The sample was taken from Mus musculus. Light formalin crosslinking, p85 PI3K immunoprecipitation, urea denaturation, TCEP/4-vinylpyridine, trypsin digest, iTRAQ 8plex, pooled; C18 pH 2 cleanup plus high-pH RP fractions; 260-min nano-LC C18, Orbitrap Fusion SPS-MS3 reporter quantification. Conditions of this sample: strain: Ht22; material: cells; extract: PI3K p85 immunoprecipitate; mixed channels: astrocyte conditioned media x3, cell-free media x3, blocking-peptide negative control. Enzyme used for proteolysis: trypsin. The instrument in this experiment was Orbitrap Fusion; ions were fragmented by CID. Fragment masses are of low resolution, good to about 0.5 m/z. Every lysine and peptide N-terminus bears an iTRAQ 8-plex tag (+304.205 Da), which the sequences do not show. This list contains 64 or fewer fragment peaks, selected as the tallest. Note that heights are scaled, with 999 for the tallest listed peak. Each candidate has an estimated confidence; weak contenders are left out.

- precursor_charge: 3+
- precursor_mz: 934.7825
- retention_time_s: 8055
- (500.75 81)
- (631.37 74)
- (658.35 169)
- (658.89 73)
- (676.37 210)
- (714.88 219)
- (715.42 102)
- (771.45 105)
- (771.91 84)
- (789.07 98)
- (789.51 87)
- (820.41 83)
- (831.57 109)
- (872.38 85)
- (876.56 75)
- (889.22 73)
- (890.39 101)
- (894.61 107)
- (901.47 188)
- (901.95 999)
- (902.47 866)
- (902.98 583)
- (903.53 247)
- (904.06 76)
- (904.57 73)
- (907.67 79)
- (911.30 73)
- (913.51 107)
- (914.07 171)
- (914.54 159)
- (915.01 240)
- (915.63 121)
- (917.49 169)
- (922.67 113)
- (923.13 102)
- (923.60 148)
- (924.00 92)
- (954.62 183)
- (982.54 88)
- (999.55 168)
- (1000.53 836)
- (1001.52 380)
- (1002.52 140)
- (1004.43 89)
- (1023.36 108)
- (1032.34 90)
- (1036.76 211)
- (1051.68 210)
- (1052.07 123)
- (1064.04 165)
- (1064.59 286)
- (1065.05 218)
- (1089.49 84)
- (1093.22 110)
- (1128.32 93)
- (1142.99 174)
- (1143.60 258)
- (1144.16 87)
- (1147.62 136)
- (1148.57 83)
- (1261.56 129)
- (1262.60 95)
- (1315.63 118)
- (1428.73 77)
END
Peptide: EQQN[Deamidated]AFYEILNM[Oxidation]PNLNEEQ[Deamidated]R
Confidence in the match: 25%
Alternatives: EQQN[Deamidated]AFYEILNM[Oxidation]PNLN[Deamidated]EEQR (20%); EQ[Deamidated]QNAFYEILNM[Oxidation]PNLNEEQ[Deamidated]R (15%); EQQ[Deamidated]NAFYEILNM[Oxidation]PNLNEEQ[Deamidated]R (15%)
Positional isomers that this scan does not fully resolve.
Neutral mass: 2801.326 Da
Assignments, taking the likeliest candidate:
- 500.75: y8²⁺
- 631.37: y10²⁺
- 658.35: y5-H2O or b8²⁺
- 676.37: y5
- 771.45: b10²⁺ or y6-H2O
- 789.51: y6
- 876.56: b5
- 890.39: y14²⁺
- 901.95: b12²⁺
- 982.54: y8-H2O
- 999.55: y16²⁺
- 1000.53: y8
- 1001.52: y8 iso1
- 1064.04: b15²⁺
- 1147.62: y9
- 1148.57: y9 iso1
- 1261.56: y10
- 1262.60: y10 iso1
- 1315.63: b8
- 1428.73: b9